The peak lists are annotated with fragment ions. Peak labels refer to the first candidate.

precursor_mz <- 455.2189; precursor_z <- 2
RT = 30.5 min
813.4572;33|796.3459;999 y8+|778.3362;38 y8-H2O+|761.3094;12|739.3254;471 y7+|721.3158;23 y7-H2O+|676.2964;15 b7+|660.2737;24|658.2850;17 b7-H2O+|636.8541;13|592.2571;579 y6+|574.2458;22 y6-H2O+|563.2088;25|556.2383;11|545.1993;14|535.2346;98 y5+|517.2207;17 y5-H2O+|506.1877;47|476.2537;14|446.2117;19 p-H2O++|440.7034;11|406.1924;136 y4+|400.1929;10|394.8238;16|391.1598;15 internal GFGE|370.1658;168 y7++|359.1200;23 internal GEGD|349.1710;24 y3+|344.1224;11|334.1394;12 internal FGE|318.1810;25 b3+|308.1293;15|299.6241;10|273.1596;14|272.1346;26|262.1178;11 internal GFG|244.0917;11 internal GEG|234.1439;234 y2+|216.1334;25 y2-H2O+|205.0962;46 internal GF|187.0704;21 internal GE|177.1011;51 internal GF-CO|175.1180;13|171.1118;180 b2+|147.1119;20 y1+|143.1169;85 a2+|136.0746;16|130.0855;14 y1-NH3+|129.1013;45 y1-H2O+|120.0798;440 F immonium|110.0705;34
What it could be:
* LGFGEGDSK | high, 99%
Modified residues: none
Formula: C39H60N10O15
Mass error: -0.8 ppm
Share of listed intensity explained: 91%
Bond coverage: 8 of 8
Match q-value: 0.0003
Stretches of unproven order: none

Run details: Species listed for the study: Yarrowia lipolytica and Rhodotorula toruloides. For digestion, trypsin was used. Note that fragmentation was by HCD.